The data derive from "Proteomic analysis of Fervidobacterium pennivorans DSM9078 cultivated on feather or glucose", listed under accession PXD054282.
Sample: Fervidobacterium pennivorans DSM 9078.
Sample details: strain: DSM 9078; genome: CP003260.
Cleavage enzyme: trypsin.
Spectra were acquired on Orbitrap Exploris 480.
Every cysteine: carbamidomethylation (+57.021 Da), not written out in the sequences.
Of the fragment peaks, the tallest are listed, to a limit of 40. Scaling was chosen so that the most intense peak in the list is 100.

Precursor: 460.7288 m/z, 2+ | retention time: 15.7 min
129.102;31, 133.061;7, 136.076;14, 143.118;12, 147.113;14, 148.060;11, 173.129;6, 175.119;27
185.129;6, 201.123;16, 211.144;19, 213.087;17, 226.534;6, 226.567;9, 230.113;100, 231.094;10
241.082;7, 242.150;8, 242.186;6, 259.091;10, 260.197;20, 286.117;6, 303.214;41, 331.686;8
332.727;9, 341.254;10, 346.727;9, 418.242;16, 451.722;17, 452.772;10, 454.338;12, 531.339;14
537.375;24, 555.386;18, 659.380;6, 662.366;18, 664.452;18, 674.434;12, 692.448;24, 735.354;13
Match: EEMLDKR
Certainty: 90%
Modifications: none | Molecular formula: C37H65N11O14S | Error: -0.3 ppm | Intensity explained: 22% | Cleavages seen: 4 of 6 | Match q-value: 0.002 | Protein: Ribonuclease Y (rny, H9UDW2) | Measured neutral mass: 919.443 Da | Residues the ladder does not order: M3-L4
Ion assignments: {"303.214": "y(2)", "175.119": "y(1)", "662.366": "y(5)", "451.722": "p-H2O^2", "418.242": "y(3)", "259.091": "b(2)", "331.686": "y(5)^2", "241.082": "b(2)-H2O"}